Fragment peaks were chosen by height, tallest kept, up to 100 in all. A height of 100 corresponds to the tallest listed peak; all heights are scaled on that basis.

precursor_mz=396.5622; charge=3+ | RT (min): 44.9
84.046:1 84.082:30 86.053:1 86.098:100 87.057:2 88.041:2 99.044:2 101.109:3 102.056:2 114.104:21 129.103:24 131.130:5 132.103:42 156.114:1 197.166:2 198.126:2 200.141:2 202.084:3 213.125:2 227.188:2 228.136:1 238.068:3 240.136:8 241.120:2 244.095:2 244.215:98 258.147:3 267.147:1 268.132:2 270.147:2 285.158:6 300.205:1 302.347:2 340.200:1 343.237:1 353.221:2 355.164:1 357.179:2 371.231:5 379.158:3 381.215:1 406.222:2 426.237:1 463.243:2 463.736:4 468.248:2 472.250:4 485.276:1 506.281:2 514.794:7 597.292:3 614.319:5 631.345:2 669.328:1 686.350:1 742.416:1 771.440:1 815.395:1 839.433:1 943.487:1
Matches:
* KEINEKSNIL (very strong)
Molecular formula: C51H90N14O18; Theoretical neutral mass: 1186.6558 Da; Bond coverage: 7 of 9; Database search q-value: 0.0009; Source protein: Structural maintenance of chromosomes protein 4 (SMC4, Q9NTJ3); Precursor neutral mass: 1186.665 Da; Order not fixed by the main ion series: K1-E2, S7-N8
Fragment matches: 84.05: E-H2O immonium; 84.08: K-NH3 immonium; 86.10: L/I immonium; 87.06: N immonium; 101.11: a1+; 102.06: E immonium; 132.10: y1+; 200.14: int IN-CO; 202.08: int SN; 228.14: int IN; 240.14: b2-H2O+; 241.12: b2-NH3+; 244.10: int NE; 258.15: b2+; 343.24: a3+; 353.22: b3-H2O+; 357.18: int EIN; 371.23: b3+; 406.22: b7-H2O++; 463.24: b8-H2O++; 463.74: b8-NH3++; 468.25: b4-NH3+; 472.25: b8++; 485.28: b4+; 597.29: b5-NH3+; 614.32: b5+; 742.42: b6+; 943.49: b8+

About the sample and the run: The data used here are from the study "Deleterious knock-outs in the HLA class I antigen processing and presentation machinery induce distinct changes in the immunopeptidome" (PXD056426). The sample under study is from Homo sapiens. Sample conditions: strain: HAP1; material: cultured cells; extract: HLA class I immunopeptides (W6/32 immunoprecipitation). Digestion: none; peptides measured without protease treatment. Note that the data were acquired on Q Exactive HF with HCD fragmentation.